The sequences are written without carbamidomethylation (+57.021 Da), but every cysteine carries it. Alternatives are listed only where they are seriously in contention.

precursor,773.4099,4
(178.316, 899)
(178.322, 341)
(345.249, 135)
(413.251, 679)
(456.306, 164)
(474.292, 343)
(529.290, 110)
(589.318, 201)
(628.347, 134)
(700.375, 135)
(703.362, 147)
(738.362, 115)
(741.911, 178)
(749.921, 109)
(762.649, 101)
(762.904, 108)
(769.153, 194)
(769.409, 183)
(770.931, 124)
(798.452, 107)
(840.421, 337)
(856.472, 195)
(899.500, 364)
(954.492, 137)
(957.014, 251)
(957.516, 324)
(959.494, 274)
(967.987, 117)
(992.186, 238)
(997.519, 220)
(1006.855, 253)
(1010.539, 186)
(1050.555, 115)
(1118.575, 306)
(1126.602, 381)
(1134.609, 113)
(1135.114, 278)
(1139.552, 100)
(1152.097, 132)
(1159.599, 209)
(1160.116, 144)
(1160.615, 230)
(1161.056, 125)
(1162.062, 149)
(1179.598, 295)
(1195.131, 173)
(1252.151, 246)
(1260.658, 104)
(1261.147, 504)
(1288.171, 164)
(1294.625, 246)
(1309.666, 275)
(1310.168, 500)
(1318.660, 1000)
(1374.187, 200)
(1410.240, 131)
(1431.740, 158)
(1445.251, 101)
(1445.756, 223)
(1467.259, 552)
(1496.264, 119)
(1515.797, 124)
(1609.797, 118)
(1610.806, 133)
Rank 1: TLIEDNHIPEDTTIQVLTQGREDLIAR
Posterior probability: 0.99
PTMs: none; Formula: C132H220N38O47; Intensity explained: 63%; Cleavages seen: 19 of 26; Neutral mass: 3089.610 Da
Peak identities: 529.290 is y9 2+; 749.921 is y13 2+; 1134.609 is y20 2+; 959.494 is y25 3+; 456.306 is z4; 700.375 is z6; 856.472 is z7; 628.347 is z11 2+; 741.911 is z13 2+; 798.452 is z14 2+; 899.500 is z16 2+; 957.014 is z17 2+; 1126.602 is z20 2+; 1195.131 is z21 2+; 1252.151 is z22 2+; 1309.666 is z23 2+; 1374.187 is z24 2+; 345.249 is c3; 474.292 is c4; 589.318 is c5; 703.362 is c6; 840.421 is c7; 1050.555 is c9; 1179.598 is c10; 1294.625 is c11; 1609.797 is c14; 1118.575 is c20 2+; 1261.147 is c22 2+; 1318.660 is c23 2+; 1431.740 is c25 2+; 1467.259 is c26 2+; 769.153 is parent-NH3 4+; 769.409 is parent-NH3 4+ isotope; 957.516 is z17 2+ isotope; 1135.114 is y20 2+ isotope; 1310.168 is z23 2+ isotope; 1610.806 is c14 isotope

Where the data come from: Experimental condition: organism: Homo sapiens; method: Orbitrap Fusion Lumos, trypsin digest, EThcD. Enzymatic digestion was performed using trypsin. Fragmentation technique: EThcD.